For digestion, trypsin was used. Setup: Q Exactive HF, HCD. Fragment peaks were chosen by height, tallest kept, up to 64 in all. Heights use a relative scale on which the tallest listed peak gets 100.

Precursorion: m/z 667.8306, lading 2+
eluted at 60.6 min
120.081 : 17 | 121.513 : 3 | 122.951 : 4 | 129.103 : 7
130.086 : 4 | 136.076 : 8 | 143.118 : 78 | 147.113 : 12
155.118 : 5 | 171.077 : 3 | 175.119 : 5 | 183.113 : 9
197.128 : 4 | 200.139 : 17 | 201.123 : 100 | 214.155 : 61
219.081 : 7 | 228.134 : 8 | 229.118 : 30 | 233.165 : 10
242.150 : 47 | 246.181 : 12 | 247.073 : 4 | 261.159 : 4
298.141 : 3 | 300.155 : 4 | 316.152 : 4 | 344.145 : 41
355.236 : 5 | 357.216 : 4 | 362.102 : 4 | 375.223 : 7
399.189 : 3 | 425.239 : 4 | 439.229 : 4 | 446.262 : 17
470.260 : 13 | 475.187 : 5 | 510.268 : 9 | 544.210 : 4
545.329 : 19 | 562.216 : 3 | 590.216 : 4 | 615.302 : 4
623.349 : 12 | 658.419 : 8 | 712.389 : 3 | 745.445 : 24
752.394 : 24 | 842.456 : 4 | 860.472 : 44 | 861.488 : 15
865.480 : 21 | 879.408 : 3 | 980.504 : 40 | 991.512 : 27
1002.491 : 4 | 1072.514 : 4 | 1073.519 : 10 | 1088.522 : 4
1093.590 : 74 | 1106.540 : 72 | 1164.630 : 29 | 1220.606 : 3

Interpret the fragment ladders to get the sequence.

Converting the precursor at m/z 667.8306 (2+) to neutral mass gives 1333.647 Da.

We read the y series from the C-terminus, starting from water plus a proton (19.018):
y1 147.113: +128.095 = K
y2 246.181: +99.068 = V
y3 375.223: +129.042 = E
y4 446.262: +71.039 = A
y5 545.329: +99.067 = V
y6 658.419: +113.090 = L/I
y7 745.445: +87.026 = S
y8 860.472: +115.027 = D
y9 991.512: +131.040 = M
y10 1106.540: +115.028 = D
How far from the last y ion to MH+? 228.11 = tentatively D + L/I, or E + V, order unknown

b series (read from the N-terminus; start 1.007, a proton):
b2 229.118: +228.111 = tentatively D + L/I, or E + V, or M + P, order unknown
b3 344.145: +115.027 = D
b4 475.187: +131.042 = M
b5 590.216: +115.029 = D

So far the sequence reads {228.111}DMDSLVAEVK, with masses in place of the unread parts. Leu and Ile weigh the same, so both are written L.

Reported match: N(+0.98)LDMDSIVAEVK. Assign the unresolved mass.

N(+0.98)L weighs 228.111, for the gap of 228.111.
The whole peptide comes to 1333.644 Da, against 1333.647 measured.

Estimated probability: 95%
Fragment assignments: 201.123 = a2; 1106.540 = y10; 860.472 = y8; 344.145 = b3; 229.118 = b2; 991.512 = y9; 745.445 = y7; 545.329 = y5; 446.262 = y4; 246.181 = y2; 147.113 = y1; 658.419 = y6; 375.223 = y3; 219.081 = internal DM-CO; 129.103 = y1-H2O; 475.187 = b4; 130.086 = y1-NH3; 1088.522 = y10-H2O; 247.073 = internal DM; 357.216 = y3-H2O; 590.216 = b5; 842.456 = y8-H2O; 362.102 = internal DMD; 300.155 = internal VAE; 316.152 = a3; 562.216 = a5